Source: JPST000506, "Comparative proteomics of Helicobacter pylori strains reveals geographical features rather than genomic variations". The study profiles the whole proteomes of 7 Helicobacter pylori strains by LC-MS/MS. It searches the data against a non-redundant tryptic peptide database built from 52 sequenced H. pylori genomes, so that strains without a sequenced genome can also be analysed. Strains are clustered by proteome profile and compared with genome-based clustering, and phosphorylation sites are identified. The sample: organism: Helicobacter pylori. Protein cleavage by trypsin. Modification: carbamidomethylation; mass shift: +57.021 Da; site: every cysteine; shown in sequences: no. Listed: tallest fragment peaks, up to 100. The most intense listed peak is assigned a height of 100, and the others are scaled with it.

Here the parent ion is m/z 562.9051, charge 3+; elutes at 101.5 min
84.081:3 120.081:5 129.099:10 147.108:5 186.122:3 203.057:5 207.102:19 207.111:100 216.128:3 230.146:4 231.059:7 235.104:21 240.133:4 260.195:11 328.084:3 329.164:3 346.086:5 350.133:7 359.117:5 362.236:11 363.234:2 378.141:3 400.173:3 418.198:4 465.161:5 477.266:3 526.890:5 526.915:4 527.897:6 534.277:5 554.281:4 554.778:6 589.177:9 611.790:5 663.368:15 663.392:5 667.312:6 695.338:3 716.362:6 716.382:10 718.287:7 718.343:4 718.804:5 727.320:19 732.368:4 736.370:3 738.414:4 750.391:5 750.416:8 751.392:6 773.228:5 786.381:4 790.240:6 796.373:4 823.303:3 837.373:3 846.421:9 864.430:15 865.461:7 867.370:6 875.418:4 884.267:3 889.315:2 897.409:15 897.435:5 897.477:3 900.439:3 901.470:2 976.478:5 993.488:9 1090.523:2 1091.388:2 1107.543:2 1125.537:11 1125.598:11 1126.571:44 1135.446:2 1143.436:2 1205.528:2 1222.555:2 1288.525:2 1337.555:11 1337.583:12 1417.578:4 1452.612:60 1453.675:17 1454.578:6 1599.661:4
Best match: SFDDDNENSVSDSKK [99%]
Bonds covered: 11 of 14
Ions assigned: 84.081 K-17 immonium | 120.081 F immonium | 207.111 a2 | 231.059 int DD | 235.104 b2 | 346.086 int DDD | 350.133 b3 | 359.117 int DNE | 362.236 y3 | 465.161 b4 | 477.266 y4 | 611.790 y11^2 | 663.368 y6 | 718.287 y13-17^2 | 750.391 y7 | 846.421 y8-18 | 864.430 y8 | 993.488 y9 | 1107.543 y10 | 1205.528 y11-17 | 1222.555 y11 | 1337.583 y12 | 1452.612 y13 | 1599.661 y14